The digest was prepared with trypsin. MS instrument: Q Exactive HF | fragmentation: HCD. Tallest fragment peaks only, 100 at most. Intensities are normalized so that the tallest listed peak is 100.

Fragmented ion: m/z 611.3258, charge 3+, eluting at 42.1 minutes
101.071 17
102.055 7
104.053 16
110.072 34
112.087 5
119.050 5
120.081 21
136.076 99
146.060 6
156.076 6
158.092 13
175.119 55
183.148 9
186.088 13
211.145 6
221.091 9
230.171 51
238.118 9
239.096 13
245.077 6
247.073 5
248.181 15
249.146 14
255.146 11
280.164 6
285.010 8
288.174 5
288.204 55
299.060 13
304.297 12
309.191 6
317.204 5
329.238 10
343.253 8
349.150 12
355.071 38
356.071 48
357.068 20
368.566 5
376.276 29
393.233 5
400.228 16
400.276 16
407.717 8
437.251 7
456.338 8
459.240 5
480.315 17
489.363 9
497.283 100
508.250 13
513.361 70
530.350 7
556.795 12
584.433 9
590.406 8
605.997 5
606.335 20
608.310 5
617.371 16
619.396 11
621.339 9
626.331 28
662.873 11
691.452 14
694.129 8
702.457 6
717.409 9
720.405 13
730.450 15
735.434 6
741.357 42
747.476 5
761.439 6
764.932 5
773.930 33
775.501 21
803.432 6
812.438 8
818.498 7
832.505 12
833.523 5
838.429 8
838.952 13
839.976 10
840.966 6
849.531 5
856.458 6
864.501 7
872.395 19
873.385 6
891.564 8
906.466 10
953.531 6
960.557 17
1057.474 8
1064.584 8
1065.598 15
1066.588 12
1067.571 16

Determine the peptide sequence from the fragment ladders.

The precursor ion (m/z 611.3258, charge 3+) has a neutral mass of 1830.956 Da.

Series: y; read from: C-terminus; start: water plus a proton (19.018):
y1 175.119: +156.101 = R
y 400.228: +225.109 = a gap, perhaps P + Q
y 497.283: +97.055 = P
y 626.331: +129.048 = E
y 741.357: +115.026 = a gap consistent with D
y 872.395: +131.038 = M
y 1057.474: +185.079 = a gap, perhaps A + N, or G + Q
From the last y ion to the intact peptide (MH+): 774.49 = a gap (residues unknown)

Beginning at a proton (1.007), read the b ions from the N-terminus:
b1 329.238: +328.231 = V with the terminal +229.16
b2 400.276: +71.038 = A
b3 513.361: +113.085 = L/I
b5 775.501: +262.140 = a gap, perhaps V + Y
b6 832.505: +57.004 = G

The complement of y 872.395 lies 128.07 from b 832.505: Q

From these steps alone: (+229.16)-VAL<262.140>GQM<115.026>EP<225.109>R. L stands for leucine or isoleucine, which have the same mass.

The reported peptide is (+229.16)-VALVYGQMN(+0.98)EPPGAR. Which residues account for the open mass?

VY weighs 262.132, for the gap of 262.140.
N(+0.98) weighs 115.027, for the gap of 115.026.
PGA weighs 225.111, for the gap of 225.109.
The peptide's calculated mass is 1830.950 Da.

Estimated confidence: 99%
Annotated peaks: 497.283 (y5) | 136.076 (imm. Y) | 513.361 (b3) | 175.119 (y1) | 230.171 (cleaved tag) | 741.357 (y7) | 626.331 (y6) | 775.501 (b5) | 872.395 (y8) | 101.071 (imm. Q) | 400.276 (b2) | 104.053 (imm. M) | 400.228 (y4) | 249.146 (y5^2) | 158.092 (y1-NH3) | 832.505 (b6) | 349.150 (int YGQ) | 329.238 (b1) | 1057.474 (y10) | 102.055 (imm. E) | 112.087 (imm. R-NH3) | 608.310 (y6-H2O)